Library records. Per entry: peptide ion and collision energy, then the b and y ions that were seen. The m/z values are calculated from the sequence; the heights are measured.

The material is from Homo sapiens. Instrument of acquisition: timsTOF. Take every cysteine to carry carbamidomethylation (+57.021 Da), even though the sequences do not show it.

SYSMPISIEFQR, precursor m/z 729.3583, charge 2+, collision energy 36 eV
251.103 27 b2+
303.178 47 y2+
338.135 30 b3+
450.246 30 y3+
469.175 43 b4+
566.228 21 b5+
579.289 34 y4+
679.312 33 b6+
692.373 13 y5+
766.344 15 b7+
779.405 32 y6+
879.428 12 b8+
892.489 19 y7+
989.541 100 y8+
1008.471 18 b9+
1120.582 20 y9+
1155.539 44 b10+
1207.614 29 y10+

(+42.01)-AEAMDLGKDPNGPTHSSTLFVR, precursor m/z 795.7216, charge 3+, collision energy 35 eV
314.135 87 b3+
445.175 47 b4+
473.759 63 y8++
524.283 58 y9++
534.340 40 y4+
560.202 26 b5+
572.809 37 y10++
601.320 46 y11++
673.286 83 b6+
706.868 100 y13++
730.308 28 b7+
764.381 40 y14++
788.857 63 b15++
809.452 44 y7+
828.429 33 y15++
856.939 73 y16++
913.481 51 y17++
970.995 36 y18++
973.430 30 b9+
1036.515 34 y19++
1047.558 23 y9+
1072.034 56 y20++
1201.632 34 y11+
1241.547 16 b12+

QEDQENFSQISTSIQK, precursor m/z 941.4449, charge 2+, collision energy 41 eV
258.108 61 b2+
275.171 58 y2+
373.135 45 b3+
388.255 52 y3+
475.287 60 y4+
501.194 100 b4+
576.335 71 y5+
630.237 39 b5+
663.367 57 y6+
744.279 29 b6+
891.348 52 b7+
904.510 67 y8+
991.542 24 y9+
1138.610 55 y10+
1219.523 30 b10+
1252.653 36 y11+
1381.696 28 y12+

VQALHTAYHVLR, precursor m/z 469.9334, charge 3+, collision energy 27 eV
228.134 19 b2+
288.203 38 y2+
299.171 10 b3+
344.200 25 y5++
379.719 29 y6++
387.271 48 y3+
430.243 25 y7++
498.772 100 y8++
511.264 21 b9++
524.330 20 y4+
549.314 14 b5+
555.314 20 y9++
590.833 35 y10++
617.341 18 b11++
650.362 18 b6+
654.862 37 y11++
687.394 35 y5+
721.399 8 b7+
758.431 37 y6+
859.478 21 y7+
884.462 16 b8+
996.537 23 y8+

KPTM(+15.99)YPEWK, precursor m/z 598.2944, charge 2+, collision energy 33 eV
226.155 86 b2+
333.192 84 y2+
462.235 65 y3+
474.238 61 b4+
559.287 100 y4+
637.301 75 b5+
722.351 78 y5+
734.354 40 b6+
863.397 80 b7+
869.386 87 y6+
970.434 36 y7+
1049.476 41 b8+
1067.487 65 y8+

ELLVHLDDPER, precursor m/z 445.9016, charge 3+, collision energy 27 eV
304.162 35 y2+
353.218 37 b6++
401.214 100 y3+
441.209 58 y7++
468.245 48 b8++
490.743 34 y8++
516.241 20 y4+
547.285 29 y9++
581.293 17 b10++
631.268 81 y5+
744.352 60 y6+
881.411 14 y7+